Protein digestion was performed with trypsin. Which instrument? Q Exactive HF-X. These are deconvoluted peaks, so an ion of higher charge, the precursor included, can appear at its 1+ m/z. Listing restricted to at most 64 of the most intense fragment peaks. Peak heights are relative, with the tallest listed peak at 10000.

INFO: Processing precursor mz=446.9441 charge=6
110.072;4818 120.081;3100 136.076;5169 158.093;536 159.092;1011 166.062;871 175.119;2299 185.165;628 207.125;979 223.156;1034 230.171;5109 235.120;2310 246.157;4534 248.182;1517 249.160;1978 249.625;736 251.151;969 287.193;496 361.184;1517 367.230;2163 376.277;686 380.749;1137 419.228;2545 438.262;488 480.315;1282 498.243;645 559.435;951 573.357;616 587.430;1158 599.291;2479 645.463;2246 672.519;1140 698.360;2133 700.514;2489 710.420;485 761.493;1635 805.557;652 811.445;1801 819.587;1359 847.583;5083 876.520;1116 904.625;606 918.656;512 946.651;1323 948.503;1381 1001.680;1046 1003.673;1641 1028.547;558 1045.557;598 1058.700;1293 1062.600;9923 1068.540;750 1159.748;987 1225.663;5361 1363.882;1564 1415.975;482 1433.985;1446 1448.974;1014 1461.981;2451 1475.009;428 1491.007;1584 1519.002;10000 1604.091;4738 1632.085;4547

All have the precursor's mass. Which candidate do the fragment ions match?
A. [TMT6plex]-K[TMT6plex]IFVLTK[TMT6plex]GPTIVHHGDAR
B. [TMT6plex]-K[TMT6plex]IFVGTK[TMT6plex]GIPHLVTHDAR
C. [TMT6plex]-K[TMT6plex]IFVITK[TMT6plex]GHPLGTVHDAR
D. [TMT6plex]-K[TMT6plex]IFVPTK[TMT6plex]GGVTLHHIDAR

Option B, [TMT6plex]-K[TMT6plex]IFVGTK[TMT6plex]GIPHLVTHDAR.

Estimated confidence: almost certain
Assignments:
b8: 1519.00
intact tag: 230.17
b3: 847.58
immonium H: 110.07
a9: 1604.09
b9: 1632.09
y2: 246.16
immonium F: 120.08
b2: 700.51
y5: 599.29
b7: 1461.98
int. PH: 235.12
y1: 175.12
y6: 698.36
y7: 811.45
b5: 1003.67
a8: 1491.01
y3: 361.18
a7: 1433.99
y8: 948.50
a3: 819.59
b4: 946.65
b1: 587.43
a2: 672.52
int. HL-CO: 223.16
int. PH-CO: 207.13
int. HL: 251.15
a1: 559.44
y4++: 249.63
y4: 498.24
int. GTK[TMT6plex]G: 573.36
y9: 1045.56
y1-NH3: 158.09
a4: 918.66